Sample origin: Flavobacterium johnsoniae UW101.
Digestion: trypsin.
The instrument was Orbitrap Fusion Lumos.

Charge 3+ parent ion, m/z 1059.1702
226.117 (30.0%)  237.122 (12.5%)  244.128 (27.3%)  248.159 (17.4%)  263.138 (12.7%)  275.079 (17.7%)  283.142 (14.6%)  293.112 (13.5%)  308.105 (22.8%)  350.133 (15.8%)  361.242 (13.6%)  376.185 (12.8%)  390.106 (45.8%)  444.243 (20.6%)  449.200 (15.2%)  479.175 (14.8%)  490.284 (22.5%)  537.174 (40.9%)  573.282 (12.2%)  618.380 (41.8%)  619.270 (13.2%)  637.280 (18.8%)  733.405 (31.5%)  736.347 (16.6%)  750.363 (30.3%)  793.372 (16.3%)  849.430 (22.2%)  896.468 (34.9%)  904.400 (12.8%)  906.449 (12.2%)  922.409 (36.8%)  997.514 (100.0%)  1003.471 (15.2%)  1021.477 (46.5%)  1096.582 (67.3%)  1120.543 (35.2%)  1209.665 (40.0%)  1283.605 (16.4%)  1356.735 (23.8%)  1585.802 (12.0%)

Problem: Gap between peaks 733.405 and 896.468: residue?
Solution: Between the peaks lies a gap of 163.063, matching tyrosine (Y), for which the residue mass is 163.063.

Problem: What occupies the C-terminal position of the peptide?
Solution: That is lysine (K).

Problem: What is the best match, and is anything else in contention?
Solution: {"VDKTEGYEVVYFC(+57.02)NDFLVTYDKELTK": "99%"}

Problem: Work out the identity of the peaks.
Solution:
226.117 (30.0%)[n/a]  237.122 (12.5%)[n/a]  244.128 (27.3%)[DK internal]  248.159 (17.4%)[y2]  263.138 (12.7%)[VY internal]  275.079 (17.7%)[C(+57.02)N internal]  283.142 (14.6%)[n/a]  293.112 (13.5%)[YE internal]  308.105 (22.8%)[FC(+57.02) internal]  350.133 (15.8%)[EGY internal]  361.242 (13.6%)[y3]  376.185 (12.8%)[DFL internal]  390.106 (45.8%)[C(+57.02)ND internal]  444.243 (20.6%)[b4]  449.200 (15.2%)[GYEV internal]  479.175 (14.8%)[EGYE internal]  490.284 (22.5%)[y4]  537.174 (40.9%)[FC(+57.02)ND internal]  573.282 (12.2%)[b5]  618.380 (41.8%)[y5]  619.270 (13.2%)[n/a]  637.280 (18.8%)[n/a]  733.405 (31.5%)[y6]  736.347 (16.6%)[n/a]  750.363 (30.3%)[n/a]  793.372 (16.3%)[b7]  849.430 (22.2%)[n/a]  896.468 (34.9%)[y7]  904.400 (12.8%)[b8-H2O]  906.449 (12.2%)[n/a]  922.409 (36.8%)[b8]  997.514 (100.0%)[y8]  1003.471 (15.2%)[b9-H2O]  1021.477 (46.5%)[b9]  1096.582 (67.3%)[y9]  1120.543 (35.2%)[b10]  1209.665 (40.0%)[y10]  1283.605 (16.4%)[b11]  1356.735 (23.8%)[y11]  1585.802 (12.0%)[y13]

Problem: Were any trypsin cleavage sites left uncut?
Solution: After K3 and K22; 2 in total.

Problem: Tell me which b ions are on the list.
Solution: b4, b5, b7, b8, b9, b10 and b11.